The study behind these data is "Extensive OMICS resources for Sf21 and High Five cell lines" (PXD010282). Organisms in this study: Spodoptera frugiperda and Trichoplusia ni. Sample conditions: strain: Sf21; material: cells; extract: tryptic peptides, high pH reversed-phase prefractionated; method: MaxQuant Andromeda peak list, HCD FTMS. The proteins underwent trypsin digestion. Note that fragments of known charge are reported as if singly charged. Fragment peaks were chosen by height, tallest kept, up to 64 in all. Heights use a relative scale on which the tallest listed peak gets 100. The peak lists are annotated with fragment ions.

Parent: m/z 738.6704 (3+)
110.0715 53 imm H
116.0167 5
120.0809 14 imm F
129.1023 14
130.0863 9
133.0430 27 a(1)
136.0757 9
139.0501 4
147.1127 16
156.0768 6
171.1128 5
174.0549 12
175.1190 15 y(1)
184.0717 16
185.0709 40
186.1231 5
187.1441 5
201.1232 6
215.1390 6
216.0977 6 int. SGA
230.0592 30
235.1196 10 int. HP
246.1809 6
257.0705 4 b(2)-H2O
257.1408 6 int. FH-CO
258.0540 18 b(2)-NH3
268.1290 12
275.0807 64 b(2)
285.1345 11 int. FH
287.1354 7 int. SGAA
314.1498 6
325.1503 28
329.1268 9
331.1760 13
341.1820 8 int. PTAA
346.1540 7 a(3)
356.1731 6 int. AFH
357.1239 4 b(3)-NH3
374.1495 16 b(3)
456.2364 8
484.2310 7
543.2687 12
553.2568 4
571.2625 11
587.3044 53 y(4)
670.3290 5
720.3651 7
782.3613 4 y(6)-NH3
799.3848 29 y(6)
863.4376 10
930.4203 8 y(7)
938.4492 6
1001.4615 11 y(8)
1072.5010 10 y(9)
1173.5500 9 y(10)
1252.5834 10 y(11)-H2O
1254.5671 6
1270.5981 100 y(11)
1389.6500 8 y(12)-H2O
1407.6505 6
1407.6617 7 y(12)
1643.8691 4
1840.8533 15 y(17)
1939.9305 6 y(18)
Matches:
1) C[Carbamidomethyl]NVSGAAFHPTAAMPDHFQR 0.99
Modifications: carbamidomethylation on C1
Elemental formula: C95H140N30O28S2
Theoretical neutral mass: 2212.9895 Da
Error: -0.0 ppm
Cleavages seen: 11 of 19
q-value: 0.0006
Measured neutral mass: 2212.989 Da
Order taken from the database: C1-N2, S4-F8, P15-D16, H17-Q19